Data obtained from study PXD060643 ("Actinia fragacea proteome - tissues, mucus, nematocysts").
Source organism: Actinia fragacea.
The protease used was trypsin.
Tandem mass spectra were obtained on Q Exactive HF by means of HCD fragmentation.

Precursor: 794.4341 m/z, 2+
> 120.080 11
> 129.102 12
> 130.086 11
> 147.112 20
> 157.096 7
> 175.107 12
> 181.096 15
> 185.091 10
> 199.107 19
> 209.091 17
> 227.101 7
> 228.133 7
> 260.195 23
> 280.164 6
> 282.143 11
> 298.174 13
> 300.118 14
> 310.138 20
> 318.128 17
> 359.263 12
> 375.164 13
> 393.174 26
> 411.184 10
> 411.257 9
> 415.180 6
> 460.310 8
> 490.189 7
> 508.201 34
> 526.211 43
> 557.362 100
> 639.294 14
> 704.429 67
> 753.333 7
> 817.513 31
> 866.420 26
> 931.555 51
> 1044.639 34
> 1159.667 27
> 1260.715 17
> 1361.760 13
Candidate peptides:
- EPTTDLNIFPTVLK, probability 99%
Modified residues: none; Formula: C73H118N16O23; Precursor error: -1.2 ppm; Intensity explained: 83%; Bond coverage: 12 of 13; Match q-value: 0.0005; Protein: Uncharacterized protein LOC116287108 (LOC116287108, A0A6P8HA61); Position in protein: 1071-1084
Identified fragments: 557.362: y5; 704.429: y6; 931.555: y8; 526.211: b5-H2O; 1044.639: y9; 817.513: y7; 1159.667: y10; 866.420: b8-H2O; 260.195: y2; 147.112: y1; 310.138: b3-H2O; 199.107: a2; 318.128: int TTD; 209.091: b2-H2O; 1260.715: y11; 300.118: int TTD-H2O; 639.294: b6-H2O; 1361.760: y12; 298.174: int PTV; 129.102: y1-H2O; 359.263: y3; 120.080: Imm-F; 130.086: y1-NH3; 411.184: b4-H2O; 411.257: int PTVL; 460.310: y4; 228.133: int LN; 753.333: b7-H2O; 227.101: b2; 415.180: int PTTD; 280.164: int PTV-H2O